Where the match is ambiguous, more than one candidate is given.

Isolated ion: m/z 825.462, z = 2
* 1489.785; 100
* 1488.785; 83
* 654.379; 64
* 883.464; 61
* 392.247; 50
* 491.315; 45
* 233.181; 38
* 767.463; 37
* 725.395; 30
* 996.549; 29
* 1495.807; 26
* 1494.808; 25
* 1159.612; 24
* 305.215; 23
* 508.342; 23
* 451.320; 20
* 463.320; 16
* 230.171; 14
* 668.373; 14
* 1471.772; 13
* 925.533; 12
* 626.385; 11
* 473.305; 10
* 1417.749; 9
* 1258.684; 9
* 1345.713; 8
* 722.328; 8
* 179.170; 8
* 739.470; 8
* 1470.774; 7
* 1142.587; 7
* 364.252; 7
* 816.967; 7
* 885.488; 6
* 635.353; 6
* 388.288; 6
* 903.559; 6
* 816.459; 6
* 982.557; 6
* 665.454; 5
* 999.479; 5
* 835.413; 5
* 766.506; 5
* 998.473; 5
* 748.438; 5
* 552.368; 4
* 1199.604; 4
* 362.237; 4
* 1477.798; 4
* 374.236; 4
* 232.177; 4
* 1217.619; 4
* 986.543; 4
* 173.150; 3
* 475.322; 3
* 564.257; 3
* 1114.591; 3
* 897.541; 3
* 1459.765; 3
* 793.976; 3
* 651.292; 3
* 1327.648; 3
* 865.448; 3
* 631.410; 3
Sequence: [+304.2071]-SVYLGTGC[+57.0215]GK[+304.2071] (high)
Modifications: a TMTpro tag on the N-terminus, carbamidomethylation on C8 and a TMTpro tag on K10
Monoisotopic mass: 1648.9104 Da
Explained intensity: 54%
Cleavages seen: 8 of 9
Protein: CDKN2A-interacting protein (CDKN2AIP, Q9NXV6)
Protein positions: 509-518
Taxon: Homo sapiens
Precursor neutral mass: 1648.909 Da
Labelled peaks: 451.32 (y_1), 508.34 (y_2), 668.37 (y_3), 725.40 (y_4), 883.46 (y_6), 996.55 (y_7), 1159.61 (y_8), 1258.68 (y_9), 392.25 (b_1), 491.32 (b_2), 654.38 (b_3), 767.46 (b_4), 925.53 (b_6), 982.56 (b_7), 1142.59 (b_8), 1199.60 (b_9), 865.45 (y_6-H2O), 473.31 (b_2-H2O), 364.25 (a_1), 463.32 (a_2), 626.39 (a_3), 739.47 (a_4), 897.54 (a_6), 1114.59 (a_8), 816.46 (precursor-H2O++), 305.22 (whole tag), 816.97 (precursor-H2O++ 13C)
Another precursor seems to contribute: [+304.2071]-GIC[+57.0215]IHTLTK[+304.2071] (2+), giving 475.32 (b_2), 552.37 (y_2), 635.35 (b_3), 665.45 (y_3), 748.44 (b_4), 766.51 (y_4), 903.56 (y_5), 986.54 (b_6)

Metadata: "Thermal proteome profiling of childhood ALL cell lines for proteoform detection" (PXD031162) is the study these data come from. Origin (species): Homo sapiens. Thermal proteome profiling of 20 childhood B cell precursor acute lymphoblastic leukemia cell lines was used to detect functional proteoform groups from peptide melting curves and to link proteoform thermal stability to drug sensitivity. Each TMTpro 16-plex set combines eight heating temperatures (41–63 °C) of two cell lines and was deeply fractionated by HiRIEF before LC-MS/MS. Experimental condition: material: cells; health: childhood B cell precursor acute lymphoblastic leukemia; extract: soluble protein after heat treatment; fraction: 57. Peptides were produced with trypsin as the protease. The spectra come from Q Exactive HF, and fragmentation was by HCD.